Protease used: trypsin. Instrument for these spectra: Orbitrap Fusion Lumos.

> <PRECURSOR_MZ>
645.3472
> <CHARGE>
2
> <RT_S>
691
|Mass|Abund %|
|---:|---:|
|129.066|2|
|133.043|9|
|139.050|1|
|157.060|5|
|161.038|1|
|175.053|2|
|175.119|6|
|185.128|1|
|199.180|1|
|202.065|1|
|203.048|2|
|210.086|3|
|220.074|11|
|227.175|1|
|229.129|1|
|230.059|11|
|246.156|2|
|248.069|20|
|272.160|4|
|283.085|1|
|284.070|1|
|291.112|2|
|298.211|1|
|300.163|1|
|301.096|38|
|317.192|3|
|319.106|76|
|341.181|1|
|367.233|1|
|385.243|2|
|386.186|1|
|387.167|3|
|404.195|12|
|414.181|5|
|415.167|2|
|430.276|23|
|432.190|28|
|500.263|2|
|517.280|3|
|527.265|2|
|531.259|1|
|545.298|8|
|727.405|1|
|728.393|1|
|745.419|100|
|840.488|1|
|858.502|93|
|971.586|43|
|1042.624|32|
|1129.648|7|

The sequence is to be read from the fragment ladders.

Taking the precursor at m/z 645.3472 with its charge of 2+, we get a neutral mass of 1288.680 Da.

y ladder as read from the C-terminus, with water plus a proton (19.018) as the base:
y1 175.119: +156.101 = R
y2 246.156: +71.037 = A
y3 317.192: +71.036 = A
y4 430.276: +113.084 = L/I
y5 545.298: +115.022 = D
y7 745.419: +200.121 = a gap that could be L/I + S, or T + V
y8 858.502: +113.083 = L/I
y9 971.586: +113.084 = L/I
y10 1042.624: +71.038 = A
y11 1129.648: +87.024 = S
The whole peptide (MH+) lies 160.04 above the last y ion, matching C(+57.02)

Start at 1.007 (a proton) and follow the b series from the N-terminus:
b2 248.069: +247.062 = a gap that could be C(+57.02) + S
b3 319.106: +71.037 = A
b4 432.190: +113.084 = L/I

These singly charged ions give only part of the sequence: C(cam)SALL[gap 200.121]DLAAR. I and L are not distinguished.

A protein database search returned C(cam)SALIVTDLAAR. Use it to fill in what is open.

VT accounts for the 200.121 gap (calc. 200.116).
Its calculated mass is 1288.681 Da, and the precursor gives 1288.680.

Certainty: 99%
Fragment ions: [(133.043, "a1"), (175.119, "y1"), (185.128, "int AL"), (199.180, "int LI-CO"), (220.074, "a2"), (227.175, "int LI"), (229.129, "y2-NH3"), (230.059, "b2-H2O"), (246.156, "y2"), (248.069, "b2"), (272.160, "int SAL"), (291.112, "a3"), (298.211, "int ALI"), (300.163, "y3-NH3"), (301.096, "b3-H2O"), (317.192, "y3"), (319.106, "b3"), (385.243, "int SALI"), (404.195, "a4"), (414.181, "b4-H2O"), (430.276, "y4"), (432.190, "b4"), (527.265, "b5-H2O"), (545.298, "y5"), (727.405, "y7-H2O"), (728.393, "y7-NH3"), (745.419, "y7"), (840.488, "y8-H2O"), (858.502, "y8"), (971.586, "y9"), (1042.624, "y10"), (1129.648, "y11")]